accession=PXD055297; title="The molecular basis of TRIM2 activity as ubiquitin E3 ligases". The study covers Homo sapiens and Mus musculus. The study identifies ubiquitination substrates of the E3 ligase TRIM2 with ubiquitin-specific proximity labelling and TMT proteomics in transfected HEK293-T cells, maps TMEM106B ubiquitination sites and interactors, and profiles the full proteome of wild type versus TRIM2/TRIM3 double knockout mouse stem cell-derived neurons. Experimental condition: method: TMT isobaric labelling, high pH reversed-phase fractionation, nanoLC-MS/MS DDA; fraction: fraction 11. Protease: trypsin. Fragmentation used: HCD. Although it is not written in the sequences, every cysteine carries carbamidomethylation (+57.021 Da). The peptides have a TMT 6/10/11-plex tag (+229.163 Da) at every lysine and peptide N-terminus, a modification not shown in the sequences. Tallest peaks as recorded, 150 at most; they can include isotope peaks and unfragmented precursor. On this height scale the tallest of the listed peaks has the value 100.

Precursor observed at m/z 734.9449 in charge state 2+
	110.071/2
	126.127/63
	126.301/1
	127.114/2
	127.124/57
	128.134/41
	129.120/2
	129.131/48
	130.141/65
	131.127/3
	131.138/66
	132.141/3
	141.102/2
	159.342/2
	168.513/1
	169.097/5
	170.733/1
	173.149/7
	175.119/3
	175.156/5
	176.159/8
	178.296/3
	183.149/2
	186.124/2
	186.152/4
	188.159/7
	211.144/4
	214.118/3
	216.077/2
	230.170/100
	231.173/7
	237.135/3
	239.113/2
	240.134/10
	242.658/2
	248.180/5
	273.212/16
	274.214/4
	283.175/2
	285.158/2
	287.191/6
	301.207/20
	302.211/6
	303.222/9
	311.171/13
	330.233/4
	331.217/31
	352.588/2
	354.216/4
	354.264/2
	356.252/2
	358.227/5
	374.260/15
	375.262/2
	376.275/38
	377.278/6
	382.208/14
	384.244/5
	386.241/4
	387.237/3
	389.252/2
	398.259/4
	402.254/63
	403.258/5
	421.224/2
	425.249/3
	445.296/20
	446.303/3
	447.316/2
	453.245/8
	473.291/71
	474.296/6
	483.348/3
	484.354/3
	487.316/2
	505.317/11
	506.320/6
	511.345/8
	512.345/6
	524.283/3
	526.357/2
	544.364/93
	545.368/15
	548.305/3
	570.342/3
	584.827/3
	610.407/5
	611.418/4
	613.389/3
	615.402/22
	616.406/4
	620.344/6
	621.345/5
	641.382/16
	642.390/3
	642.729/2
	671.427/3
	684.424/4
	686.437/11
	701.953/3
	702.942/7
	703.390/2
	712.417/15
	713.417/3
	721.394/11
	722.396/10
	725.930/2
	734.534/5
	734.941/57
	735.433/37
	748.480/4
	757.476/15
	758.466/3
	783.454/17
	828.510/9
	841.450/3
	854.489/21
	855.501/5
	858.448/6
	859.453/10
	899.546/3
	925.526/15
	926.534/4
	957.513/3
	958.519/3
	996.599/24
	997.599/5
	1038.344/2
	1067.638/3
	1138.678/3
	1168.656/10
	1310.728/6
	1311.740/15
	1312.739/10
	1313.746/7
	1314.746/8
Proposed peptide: TAAPAAAAAPAK (99%)
Modifications: only the fixed ones | Precursor mass error: -4.3 ppm | Bonds covered: 11 of 11 | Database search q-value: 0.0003 | Observed mass: 1467.875 Da | Cleavage: one end was not made by the enzyme | Residues whose order the peaks leave open: none
Fragment matches: 126.13: reporter; 127.12: reporter; 128.13: reporter; 129.13: reporter; 130.14: reporter; 131.14: reporter; 132.14: reporter isotope; 141.10: int. AP-CO; 169.10: int. AP; 214.12: int. AAA; 230.17: intact tag; 231.17: intact tag isotope; 240.13: int. AAP; 285.16: int. AAAA; 303.22: a1; 311.17: int. AAPA; 331.22: b1; 374.26: a2; 375.26: a2 isotope; 376.28: y1; 377.28: y1 isotope; 382.21: int. PAAAA; 384.24: b2-H2O; 402.25: b2; 403.26: b2 isotope; 445.30: a3; 446.30: a3 isotope; 447.32: y2; 453.25: int. PAAAAA; 473.29: b3; 474.30: b3 isotope; 526.36: y3-H2O; 544.36: y3; 545.37: y3 isotope; 570.34: b4; 613.39: a5; 615.40: y4; 616.41: y4 isotope; 641.38: b5; 642.39: b5 isotope; 684.42: a6; 686.44: y5; 712.42: b6; 713.42: b6 isotope; 734.94: p++; 757.48: y6; 783.45: b7; 828.51: y7; 854.49: b8; 899.55: y8; 925.53: b9; 926.53: b9 isotope; 996.60: y9; 997.60: y9 isotope; 1067.64: y10; 1138.68: y11